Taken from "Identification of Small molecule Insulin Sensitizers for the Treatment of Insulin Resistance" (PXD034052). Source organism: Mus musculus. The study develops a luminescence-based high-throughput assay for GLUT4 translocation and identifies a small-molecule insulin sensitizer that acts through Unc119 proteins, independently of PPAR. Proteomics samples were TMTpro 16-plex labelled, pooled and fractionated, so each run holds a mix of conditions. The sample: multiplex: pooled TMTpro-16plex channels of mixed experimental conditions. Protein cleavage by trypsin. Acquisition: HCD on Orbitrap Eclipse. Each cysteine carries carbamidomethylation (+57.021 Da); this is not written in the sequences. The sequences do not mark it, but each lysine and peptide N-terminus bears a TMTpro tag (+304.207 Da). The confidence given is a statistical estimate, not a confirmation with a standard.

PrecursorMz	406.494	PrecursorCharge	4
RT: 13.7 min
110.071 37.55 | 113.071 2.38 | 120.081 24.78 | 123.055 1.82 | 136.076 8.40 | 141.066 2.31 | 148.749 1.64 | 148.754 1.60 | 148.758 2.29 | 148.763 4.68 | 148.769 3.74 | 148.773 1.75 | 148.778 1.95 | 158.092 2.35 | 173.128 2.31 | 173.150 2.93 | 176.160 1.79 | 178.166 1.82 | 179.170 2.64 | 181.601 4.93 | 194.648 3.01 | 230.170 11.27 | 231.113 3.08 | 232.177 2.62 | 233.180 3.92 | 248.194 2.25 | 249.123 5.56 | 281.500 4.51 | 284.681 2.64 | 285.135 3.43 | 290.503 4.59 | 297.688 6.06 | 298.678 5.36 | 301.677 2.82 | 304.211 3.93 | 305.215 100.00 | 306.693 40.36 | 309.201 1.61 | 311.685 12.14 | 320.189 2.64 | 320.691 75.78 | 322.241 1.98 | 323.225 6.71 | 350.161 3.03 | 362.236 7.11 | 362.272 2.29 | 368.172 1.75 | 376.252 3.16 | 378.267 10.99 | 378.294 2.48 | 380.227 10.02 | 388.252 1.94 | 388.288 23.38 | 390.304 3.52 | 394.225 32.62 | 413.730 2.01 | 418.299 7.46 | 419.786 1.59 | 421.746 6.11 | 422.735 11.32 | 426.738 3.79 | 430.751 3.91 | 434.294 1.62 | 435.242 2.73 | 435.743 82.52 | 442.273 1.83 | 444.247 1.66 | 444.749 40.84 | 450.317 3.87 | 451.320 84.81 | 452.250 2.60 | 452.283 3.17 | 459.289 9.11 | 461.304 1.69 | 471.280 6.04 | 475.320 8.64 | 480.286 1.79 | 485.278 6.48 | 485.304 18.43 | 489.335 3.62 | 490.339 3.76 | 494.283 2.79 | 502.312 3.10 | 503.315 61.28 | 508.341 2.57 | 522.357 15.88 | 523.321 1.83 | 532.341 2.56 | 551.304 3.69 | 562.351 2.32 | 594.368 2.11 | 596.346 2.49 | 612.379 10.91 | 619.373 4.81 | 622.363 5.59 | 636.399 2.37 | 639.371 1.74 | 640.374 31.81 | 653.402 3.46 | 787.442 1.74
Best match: PTHFTVNAK
Confidence in the match: 99%
Mods: only the fixed ones; Formula: C62[13C]14H121N15[15N]4O19; Calculated mass: 1621.9437 Da; Explained intensity: 67%; Bonds covered: 7 of 8; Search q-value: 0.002; Source protein: Filamin-A (Flna, Q8BTM8); Residues: 892-900; Organism: Mus musculus; Precursor neutral mass: 1621.947 Da; Residues whose order the peaks leave open: P1-T2
Fragment ions: imm H = 110.071, imm F = 120.081, int(FT-H2O) = 231.113, int(FT) = 249.123, int(HF) = 285.135, whole tag = 305.215, b3-H2O++ = 311.685, b3++ = 320.691, b4++ = 394.225, y1-NH3 = 434.294, b5-H2O++ = 435.743, b5++ = 444.749, y1 = 451.320, a2 = 475.320, b6-H2O++ = 485.278, b2-H2O = 485.304, b6++ = 494.283, b2 = 503.315, y2 = 522.357, b7++ = 551.304, a3 = 612.379, y3-NH3 = 619.373, b3-H2O = 622.363, y3 = 636.399, b3 = 640.374, b4 = 787.442